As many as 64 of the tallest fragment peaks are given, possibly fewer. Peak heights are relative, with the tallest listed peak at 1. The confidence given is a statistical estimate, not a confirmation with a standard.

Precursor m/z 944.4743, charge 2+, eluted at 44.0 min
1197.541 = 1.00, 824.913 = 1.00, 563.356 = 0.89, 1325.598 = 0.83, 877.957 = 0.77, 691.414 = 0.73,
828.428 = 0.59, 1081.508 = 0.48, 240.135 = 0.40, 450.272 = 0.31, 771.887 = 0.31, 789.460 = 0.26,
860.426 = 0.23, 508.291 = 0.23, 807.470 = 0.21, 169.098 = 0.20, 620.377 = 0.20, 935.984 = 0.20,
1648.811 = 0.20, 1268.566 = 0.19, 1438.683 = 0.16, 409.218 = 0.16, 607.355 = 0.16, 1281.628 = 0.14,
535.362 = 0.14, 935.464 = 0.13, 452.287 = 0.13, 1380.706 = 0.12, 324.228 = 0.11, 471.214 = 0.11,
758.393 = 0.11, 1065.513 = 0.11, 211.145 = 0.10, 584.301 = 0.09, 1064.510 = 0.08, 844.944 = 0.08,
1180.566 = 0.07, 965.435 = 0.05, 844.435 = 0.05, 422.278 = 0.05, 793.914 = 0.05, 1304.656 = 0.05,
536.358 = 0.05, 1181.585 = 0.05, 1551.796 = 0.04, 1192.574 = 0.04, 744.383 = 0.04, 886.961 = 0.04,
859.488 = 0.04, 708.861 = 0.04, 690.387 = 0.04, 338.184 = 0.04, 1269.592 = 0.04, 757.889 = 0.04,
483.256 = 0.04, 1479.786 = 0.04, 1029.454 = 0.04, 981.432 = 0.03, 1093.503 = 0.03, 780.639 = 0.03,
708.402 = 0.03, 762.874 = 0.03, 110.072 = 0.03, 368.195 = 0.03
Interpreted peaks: 483.256 y4 | 584.301 y5 +T | 1029.454 y9 | 1197.541 y11 +PA | 1268.566 y12 +A | 1325.598 y13 +G | 1438.683 y14 +I | 1648.811 y16 +PL | 824.913 y16^2+ | 860.426 y17^2+ +A | 169.098 b2 +PA | 240.135 b3 +A | 450.272 b5 +PL | 563.356 b6 +I | 620.377 b7 +G | 691.414 b8 +A | 1304.656 b14 | 771.887 b16^2+ +TH | 828.428 b17^2+ +L | 877.957 b18^2+ +V | 762.874 b16-H2O^2+ | 422.278 a5 | 535.362 a6 | 935.464 precursor-H2O^2+ | 211.145 internal PL | 324.228 internal PLI | 452.287 internal PLIGA | 110.072 H immonium
Hits:
- PAAPLIGAPANSEDTHLVD [99%]
Modifications: none | Formula: C82H130N22O29 | Precursor error: -1.8 ppm | Explained intensity: 73% | Bond coverage: 12 of 18 | Protein match: Cyclin-dependent kinase inhibitor 1B (CDKN1B, P46527) | Location: 114-132 | Taxon: Homo sapiens

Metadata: The biological material was derived from Homo sapiens. Method used for fragmentation: HCD.